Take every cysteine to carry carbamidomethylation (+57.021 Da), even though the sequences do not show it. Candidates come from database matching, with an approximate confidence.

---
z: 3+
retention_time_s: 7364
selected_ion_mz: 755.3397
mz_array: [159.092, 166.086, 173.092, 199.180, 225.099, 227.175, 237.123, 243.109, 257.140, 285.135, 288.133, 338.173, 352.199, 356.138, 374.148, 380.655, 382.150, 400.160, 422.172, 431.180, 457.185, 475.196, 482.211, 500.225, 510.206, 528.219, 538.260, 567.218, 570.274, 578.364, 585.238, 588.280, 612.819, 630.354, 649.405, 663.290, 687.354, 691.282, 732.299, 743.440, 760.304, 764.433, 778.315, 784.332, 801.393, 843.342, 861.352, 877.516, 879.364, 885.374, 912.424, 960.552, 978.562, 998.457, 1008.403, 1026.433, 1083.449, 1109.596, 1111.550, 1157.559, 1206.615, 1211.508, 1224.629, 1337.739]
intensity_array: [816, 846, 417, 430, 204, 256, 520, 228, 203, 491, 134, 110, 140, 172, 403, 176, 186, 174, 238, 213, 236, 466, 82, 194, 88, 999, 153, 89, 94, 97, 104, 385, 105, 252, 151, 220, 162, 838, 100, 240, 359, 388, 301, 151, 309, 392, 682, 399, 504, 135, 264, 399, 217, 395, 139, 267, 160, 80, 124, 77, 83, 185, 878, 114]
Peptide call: HFDGAYSTFGQGSGNTWLTAF [high]
PTMs: none
Calculated monoisotopic mass: 2262.9970 Da
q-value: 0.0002
Specificity: one end was not made by the enzyme
Order not fixed by the main ion series: H1-F2, G12-L18
Matched peaks: 166.09 y1; 237.12 y2; 338.17 y3; 285.14 b2; 400.16 b3; 457.19 b4; 528.22 b5; 691.28 b6; 778.32 b7; 879.36 b8; 1026.43 b9; 1083.45 b10; 1211.51 b11; 382.15 b3-H2O; 510.21 b5-H2O; 760.30 b7-H2O; 380.66 b7-H2O^2; 861.35 b8-H2O; 431.18 b8-H2O^2; 257.14 a2; 500.23 a5; 663.29 a6; 173.09 internal TA; 243.11 internal GQG; 288.13 internal TW; 159.09 imm W

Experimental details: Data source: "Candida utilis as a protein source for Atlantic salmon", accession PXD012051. Species of origin: Salmo salar. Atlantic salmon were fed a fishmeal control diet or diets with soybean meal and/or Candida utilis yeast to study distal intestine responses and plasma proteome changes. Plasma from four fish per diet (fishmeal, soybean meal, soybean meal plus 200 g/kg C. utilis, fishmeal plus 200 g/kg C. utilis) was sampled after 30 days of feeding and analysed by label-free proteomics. Digestion was done with trypsin. Data were collected on Q Exactive.